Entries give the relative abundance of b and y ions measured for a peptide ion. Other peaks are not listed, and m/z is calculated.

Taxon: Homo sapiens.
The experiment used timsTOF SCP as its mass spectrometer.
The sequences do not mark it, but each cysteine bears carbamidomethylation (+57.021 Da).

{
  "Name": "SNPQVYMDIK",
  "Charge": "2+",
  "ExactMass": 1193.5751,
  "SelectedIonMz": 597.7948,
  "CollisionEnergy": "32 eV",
  "x": [260.1969, 506.2643, 669.3276, 768.3961, 896.4546, 993.5074],
  "h": [1.000, 0.356, 0.339, 0.478, 0.783, 0.487],
  "ion": ["y2+", "y4+", "y5+", "y6+", "y7+", "y8+"]
}

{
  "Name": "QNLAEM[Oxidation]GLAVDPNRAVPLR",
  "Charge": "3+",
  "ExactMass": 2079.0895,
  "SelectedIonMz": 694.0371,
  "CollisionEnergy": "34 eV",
  "x": [243.1088, 356.1928, 385.2558, 427.2299, 461.7827, 519.2961, 555.3613, 556.2725, 568.8304, 604.3489, 660.8910, 689.4017, 711.4624, 762.9194, 825.5054, 827.4407, 848.4278, 862.9592, 873.4135, 919.5013, 922.5581, 976.5228],
  "h": [0.280, 0.683, 0.474, 0.299, 1.000, 0.517, 0.521, 0.412, 0.569, 0.564, 0.488, 0.877, 0.043, 0.332, 0.194, 0.469, 0.464, 0.758, 0.261, 0.493, 0.398, 0.464],
  "ion": ["b2+", "b3+", "y3+", "b4+", "y8++", "y9++", "y5+", "b5+", "y10++", "y11++", "y12++", "y13++", "y6+", "y14++", "y7+", "y15++", "b16++", "y16++", "b8+", "y17++", "y8+", "y18++"]
}

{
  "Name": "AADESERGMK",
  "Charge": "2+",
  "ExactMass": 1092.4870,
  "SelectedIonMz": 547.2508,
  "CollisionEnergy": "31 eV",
  "x": [258.1085, 491.2759, 620.3185, 707.3505, 816.3483, 836.3931, 951.4200],
  "h": [0.927, 0.636, 0.518, 1.000, 0.627, 0.446, 0.700],
  "ion": ["b3+", "y4+", "y5+", "y6+", "b8+", "y7+", "y8+"]
}

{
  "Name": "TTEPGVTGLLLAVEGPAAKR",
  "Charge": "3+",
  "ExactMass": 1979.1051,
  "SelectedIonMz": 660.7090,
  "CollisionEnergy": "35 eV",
  "x": [303.2139, 332.1452, 374.2510, 429.1980, 449.7589, 506.3009, 542.3409, 599.3624, 647.8957, 698.4196, 728.4050, 743.3570, 747.9537, 776.4645, 824.9908, 827.4734, 898.5105, 1011.5945, 1082.6093, 1124.6786],
  "h": [0.484, 0.425, 0.510, 0.758, 0.614, 0.954, 0.693, 0.523, 0.529, 0.144, 0.216, 0.248, 0.595, 0.751, 0.745, 1.000, 0.588, 0.392, 0.556, 0.340],
  "ion": ["y2+", "b3+", "y3+", "b4+", "y9++", "y10++", "y5+", "y6+", "y13++", "y14++", "y7+", "b8+", "y15++", "y16++", "y17++", "y8+", "y9+", "y10+", "b11+", "y11+"]
}

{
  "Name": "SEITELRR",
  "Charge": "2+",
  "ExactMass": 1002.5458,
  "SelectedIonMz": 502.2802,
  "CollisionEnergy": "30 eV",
  "x": [217.0819, 330.1660, 331.2201, 431.2137, 444.3041, 560.2562, 573.3467, 673.3403, 674.3944, 787.4785, 829.4414, 916.5211],
  "h": [0.612, 0.394, 0.526, 0.048, 0.798, 0.500, 1.000, 0.399, 0.904, 0.388, 0.553, 0.245],
  "ion": ["b2+", "b3+", "y2+", "b4+", "y3+", "b5+", "y4+", "b6+", "y5+", "y6+", "b7+", "y7+"]
}

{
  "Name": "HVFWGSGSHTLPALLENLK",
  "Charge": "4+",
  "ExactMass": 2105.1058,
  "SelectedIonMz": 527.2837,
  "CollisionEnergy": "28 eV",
  "x": [374.2398, 384.2030, 449.2738, 498.2278, 503.2824, 548.7516, 570.2823, 605.2936, 616.3665, 653.8200, 689.3386, 729.4505, 745.8806, 800.4876, 858.3893, 1209.5800],
  "h": [0.895, 0.322, 0.417, 0.511, 1.000, 0.467, 0.650, 0.689, 0.722, 0.561, 0.383, 0.483, 0.917, 0.256, 0.272, 0.283],
  "ion": ["y3+", "b3+", "y8++", "b9++", "y4+", "b10++", "b4+", "b11++", "y5+", "b12++", "b13++", "y6+", "b14++", "y7+", "b8+", "b11+"]
}

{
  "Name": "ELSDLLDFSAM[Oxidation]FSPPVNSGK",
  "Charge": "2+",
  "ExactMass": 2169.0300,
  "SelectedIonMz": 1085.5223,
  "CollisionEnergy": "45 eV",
  "x": [405.2092, 445.1929, 504.2776, 558.2770, 601.3304, 671.3610, 698.3832],
  "h": [0.381, 1.000, 0.791, 0.276, 0.286, 0.771, 0.514],
  "ion": ["y4+", "b4+", "y5+", "b5+", "y6+", "b6+", "y7+"]
}

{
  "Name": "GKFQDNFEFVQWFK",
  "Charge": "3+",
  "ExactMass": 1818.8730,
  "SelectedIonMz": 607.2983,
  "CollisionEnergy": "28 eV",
  "x": [294.1812, 345.6639, 354.1974, 427.7316, 461.2507, 480.2605, 608.3191, 690.3206, 707.3875, 817.8856, 837.3890, 837.3910, 854.4559, 966.4316, 983.4985],
  "h": [0.365, 1.000, 0.735, 0.641, 0.370, 0.453, 0.348, 0.348, 0.409, 0.254, 0.403, 0.271, 0.348, 0.348, 0.387],
  "ion": ["y2+", "b6++", "y5++", "y6++", "b4+", "y3+", "y4+", "b6+", "y5+", "y12++", "b7+", "b13++", "y6+", "b8+", "y7+"]
}

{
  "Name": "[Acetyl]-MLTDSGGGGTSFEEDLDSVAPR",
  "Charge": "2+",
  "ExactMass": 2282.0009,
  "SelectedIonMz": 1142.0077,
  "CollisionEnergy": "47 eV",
  "x": [272.1717, 343.2088, 388.1901, 442.2773, 503.2170, 590.2490, 644.3362, 919.3826],
  "h": [0.914, 0.721, 0.736, 0.900, 0.743, 0.750, 0.221, 1.000],
  "ion": ["y2+", "y3+", "b3+", "y4+", "b4+", "b5+", "y6+", "b10+"]
}

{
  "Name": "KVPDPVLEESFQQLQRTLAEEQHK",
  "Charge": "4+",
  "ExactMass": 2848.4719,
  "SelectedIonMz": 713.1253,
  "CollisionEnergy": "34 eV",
  "x": [284.1717, 439.7527, 440.2504, 504.2740, 537.3031, 541.2729, 547.7900, 636.3715, 670.3155, 676.8677, 685.3535, 740.8970, 741.3526, 749.4556, 804.9263, 805.9249, 878.4604, 878.4982, 986.4978, 1051.0190, 1107.5612],
  "h": [0.437, 0.895, 0.662, 1.000, 0.768, 0.556, 0.472, 0.549, 0.634, 0.866, 0.831, 0.472, 0.683, 0.183, 0.563, 0.535, 0.493, 0.359, 0.753, 0.634, 0.627],
  "ion": ["y2+", "b8++", "b4+", "b9++", "b5+", "y4+", "b10++", "b6+", "y5+", "y11++", "b12++", "y12++", "y6+", "b7+", "y13++", "b14++", "y14++", "b8+", "y16++", "y17++", "y18++"]
}

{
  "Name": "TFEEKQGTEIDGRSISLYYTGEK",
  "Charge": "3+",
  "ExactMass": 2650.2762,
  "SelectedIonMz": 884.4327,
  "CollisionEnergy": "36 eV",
  "x": [597.2878, 687.3566, 865.9334, 921.4312, 944.9680, 1008.9973, 1073.5514, 1253.0927, 1278.5848],
  "h": [0.385, 0.161, 1.000, 0.292, 0.242, 0.721, 0.590, 0.416, 0.261],
  "ion": ["y5+", "y12++", "y15++", "b8+", "y17++", "y18++", "y9+", "b22++", "b11+"]
}

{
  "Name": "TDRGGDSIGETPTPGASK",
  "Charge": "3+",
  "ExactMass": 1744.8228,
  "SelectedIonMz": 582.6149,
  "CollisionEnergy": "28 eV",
  "x": [217.0819, 234.1448, 280.6556, 329.1819, 362.2034, 373.1830, 379.7058, 401.6881, 430.1989, 430.2045, 444.2271, 459.2562, 472.7378, 487.2260, 494.7202, 529.2798, 545.2440, 560.3038, 593.7704, 602.2529, 630.3093, 657.3566, 689.2849, 758.4043, 802.3690, 859.3904, 887.4469, 944.4683, 988.4330, 1089.4807],
  "h": [0.261, 0.151, 0.019, 0.567, 0.241, 0.140, 0.328, 0.253, 0.226, 0.098, 0.207, 0.347, 0.061, 0.247, 0.215, 0.098, 0.473, 0.220, 0.245, 0.376, 0.132, 1.000, 0.408, 0.239, 0.391, 0.284, 0.107, 0.119, 0.205, 0.151],
  "ion": ["b2+", "y2+", "y6++", "y7++", "y4+", "b3+", "y8++", "b8++", "b9++", "b4+", "y9++", "y5+", "y10++", "b5+", "b10++", "y11++", "b11++", "y6+", "b12++", "b6+", "y13++", "y7+", "b7+", "y8+", "b8+", "b9+", "y9+", "y10+", "b10+", "b11+"]
}

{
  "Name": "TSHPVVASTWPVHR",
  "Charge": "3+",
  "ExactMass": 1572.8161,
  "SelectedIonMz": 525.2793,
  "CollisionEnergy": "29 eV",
  "x": [254.6532, 311.1714, 312.1779, 326.1459, 346.6899, 411.2463, 423.1987, 441.7327, 508.2990, 522.2671, 526.7855, 621.3355, 624.8460, 692.3726, 693.3755, 694.3784, 779.4046, 795.4260, 880.4523, 882.4581, 953.4952, 1052.5636],
  "h": [0.483, 0.298, 0.368, 0.508, 0.329, 0.865, 0.194, 0.413, 1.000, 0.337, 0.166, 0.376, 0.407, 0.416, 0.138, 0.275, 0.160, 0.107, 0.129, 0.208, 0.194, 0.062],
  "ion": ["y4++", "b6++", "y2+", "b3+", "b7++", "y3+", "b4+", "y7++", "y4+", "b5+", "y9++", "b6+", "y11++", "b7+", "y12++", "y5+", "b8+", "y6+", "b9+", "y7+", "y8+", "y9+"]
}